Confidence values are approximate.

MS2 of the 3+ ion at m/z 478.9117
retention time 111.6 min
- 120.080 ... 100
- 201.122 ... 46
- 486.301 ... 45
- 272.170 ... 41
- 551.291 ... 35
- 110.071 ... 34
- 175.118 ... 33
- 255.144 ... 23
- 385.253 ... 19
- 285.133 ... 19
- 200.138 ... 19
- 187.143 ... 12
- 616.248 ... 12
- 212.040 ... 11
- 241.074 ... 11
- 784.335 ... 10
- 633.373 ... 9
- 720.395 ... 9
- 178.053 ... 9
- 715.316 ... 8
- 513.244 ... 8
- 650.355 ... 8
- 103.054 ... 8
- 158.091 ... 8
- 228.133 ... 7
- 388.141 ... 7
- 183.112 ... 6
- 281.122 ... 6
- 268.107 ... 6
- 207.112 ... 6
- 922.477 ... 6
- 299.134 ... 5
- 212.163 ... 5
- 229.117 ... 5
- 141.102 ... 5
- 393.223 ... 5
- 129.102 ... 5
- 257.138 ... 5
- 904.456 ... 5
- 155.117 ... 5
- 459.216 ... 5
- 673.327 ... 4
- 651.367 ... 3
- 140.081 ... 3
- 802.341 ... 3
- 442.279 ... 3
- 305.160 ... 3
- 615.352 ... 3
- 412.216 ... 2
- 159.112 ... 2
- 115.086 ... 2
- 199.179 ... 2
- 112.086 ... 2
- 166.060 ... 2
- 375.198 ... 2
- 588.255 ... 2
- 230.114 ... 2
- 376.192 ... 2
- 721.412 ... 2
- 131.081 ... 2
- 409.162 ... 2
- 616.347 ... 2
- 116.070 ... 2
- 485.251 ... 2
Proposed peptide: DLFHCVSFTLPR (very strong, 99%)
PTMs: none; Chemical formula: C66H99N17O17S; Matched intensity: 69%; Backbone bonds with an ion: 10 of 11; Protein match: Alpha-2-macroglobulin (A2M, Q7SIH1); Position in protein: 82-93; Species: Bos taurus; Observed mass: 1433.713 Da; Order not shown by the fragments: D1-L2
Ion assignments: 110.07 is imm(H), 112.09 is imm(R-17), 120.08 is imm(F), 158.09 is y1-17, 175.12 is y1, 201.12 is a2, 229.12 is b2, 241.07 is int(HC), 255.14 is y2-17, 257.14 is int(FH-28), 272.17 is y2, 285.13 is int(FH), 376.19 is b3, 385.25 is y3, 388.14 is int(FHC), 486.30 is y4, 513.24 is b4, 588.26 is a5, 615.35 is y5-18, 616.25 is b5, 616.35 is y5-17, 633.37 is y5, 715.32 is b6, 720.40 is y6, 784.34 is b7-18, 802.34 is b7, 904.46 is y8-18, 922.48 is y8

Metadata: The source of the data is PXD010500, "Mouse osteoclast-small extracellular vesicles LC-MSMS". The sample was prepared from Mus musculus. Recorded for this sample: strain: RAW264.7; material: small extracellular vesicles from maturing osteoclasts; treatment: RANKL 100 ng/mL and M-CSF 10 ng/mL; medium: alpha-MEM with 10% FBS; extract: 100,000 g pellet, tryptic digest. The protease here was trypsin. Analysis was carried out on Q Exactive.